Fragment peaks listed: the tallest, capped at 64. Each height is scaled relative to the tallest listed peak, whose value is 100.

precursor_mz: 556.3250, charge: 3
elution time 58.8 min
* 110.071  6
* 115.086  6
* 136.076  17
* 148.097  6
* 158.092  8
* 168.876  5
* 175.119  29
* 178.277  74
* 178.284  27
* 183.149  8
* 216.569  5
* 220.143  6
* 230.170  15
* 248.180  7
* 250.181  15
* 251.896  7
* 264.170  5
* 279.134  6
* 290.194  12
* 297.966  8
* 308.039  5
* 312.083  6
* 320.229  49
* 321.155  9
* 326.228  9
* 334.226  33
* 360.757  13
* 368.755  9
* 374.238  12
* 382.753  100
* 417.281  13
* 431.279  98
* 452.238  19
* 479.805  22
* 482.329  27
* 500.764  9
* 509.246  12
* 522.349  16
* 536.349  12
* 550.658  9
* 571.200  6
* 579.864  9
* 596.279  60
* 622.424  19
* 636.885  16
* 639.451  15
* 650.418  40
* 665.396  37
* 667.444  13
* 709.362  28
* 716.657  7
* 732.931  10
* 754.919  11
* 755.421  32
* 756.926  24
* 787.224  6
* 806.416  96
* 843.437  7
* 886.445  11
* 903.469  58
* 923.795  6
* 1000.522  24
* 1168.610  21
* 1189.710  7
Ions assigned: 175.119 y1, 509.246 y5, 596.279 y6, 709.362 y7, 806.416 y8, 903.469 y9, 452.238 y9++, 1000.522 y10, 500.764 y10++, 1168.610 y12, 250.181 b2++, 667.444 b4, 334.226 b4++, 382.753 b5++, 431.279 b6++, 479.805 b7++, 536.349 b8++, 579.864 b9++, 636.885 b11++, 665.396 b12++, 158.092 y1-NH3, 321.155 y2-NH3, 886.445 y9-NH3, 482.329 b2-NH3, 290.194 b3-NH3++, 650.418 b4-NH3, 374.238 b5-NH3++, 639.451 a4, 136.076 Y immonium, 230.170 cleaved tag
Interpretation: [+229.1629]-LRPAPPPISGGGYR
Match probability: 0.99
Modifications: a TMT 6/10/11-plex tag on the N-terminus; Molecular formula: C73[13C]4H124N21[15N]O19; Error: +0.8 ppm; Matched intensity: 67%; Cleavages seen: 10 of 13; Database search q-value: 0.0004; Neutral mass: 1665.953 Da; Peptide ends: one end was not made by the enzyme; Order not fixed by the main ion series: L1-R2, P3-A4

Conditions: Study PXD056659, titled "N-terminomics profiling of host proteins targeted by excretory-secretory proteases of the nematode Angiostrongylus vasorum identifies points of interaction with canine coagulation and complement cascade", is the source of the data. Species listed for the study: Canis lupus familiaris and Angiostrongylus vasorum. Protein digestion was performed with trypsin. Fragmentation by HCD; spectra measured on Orbitrap Fusion Lumos.